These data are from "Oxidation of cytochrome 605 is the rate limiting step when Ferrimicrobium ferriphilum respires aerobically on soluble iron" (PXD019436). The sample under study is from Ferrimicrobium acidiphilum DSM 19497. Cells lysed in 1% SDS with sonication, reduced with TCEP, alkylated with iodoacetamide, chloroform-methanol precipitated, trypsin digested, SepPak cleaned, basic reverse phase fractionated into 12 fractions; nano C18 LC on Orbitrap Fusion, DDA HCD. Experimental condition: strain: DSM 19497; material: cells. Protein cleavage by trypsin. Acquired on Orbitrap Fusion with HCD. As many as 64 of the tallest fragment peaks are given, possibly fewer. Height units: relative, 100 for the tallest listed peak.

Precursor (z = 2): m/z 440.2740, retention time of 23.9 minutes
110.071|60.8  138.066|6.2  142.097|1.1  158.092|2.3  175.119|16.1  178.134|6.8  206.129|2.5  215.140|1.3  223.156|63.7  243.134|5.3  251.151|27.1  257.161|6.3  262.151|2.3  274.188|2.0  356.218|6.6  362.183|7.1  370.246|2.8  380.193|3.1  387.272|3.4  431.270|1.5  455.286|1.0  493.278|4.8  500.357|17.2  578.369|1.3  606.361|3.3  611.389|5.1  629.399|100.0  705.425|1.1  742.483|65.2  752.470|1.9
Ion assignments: 175.12 -> y1; 274.19 -> y2; 387.27 -> y3; 500.36 -> y4; 629.40 -> y5; 742.48 -> y6; 251.15 -> b2; 380.19 -> b3; 493.28 -> b4; 606.36 -> b5; 705.43 -> b6; 158.09 -> y1-NH3; 257.16 -> y2-NH3; 370.25 -> y3-NH3; 611.39 -> y5-H2O; 362.18 -> b3-H2O; 223.16 -> a2; 578.37 -> a5; 431.27 -> precursor-H2O 2+; 215.14 -> internal-IE-CO; 243.13 -> internal-IE; 356.22 -> internal-IEL; 455.29 -> internal-ELIV; 110.07 -> Imm-H
Candidate: HIELIVR
Confidence: 99%
PTMs: none
Formula: C40H70N12O10
Calculated monoisotopic mass: 878.5338 Da
Precursor mass error: -0.4 ppm
Explained intensity: 95%
Bonds covered: 6 of 6
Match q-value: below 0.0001
Organism: Ferrimicrobium acidiphilum
Order not shown by the fragments: none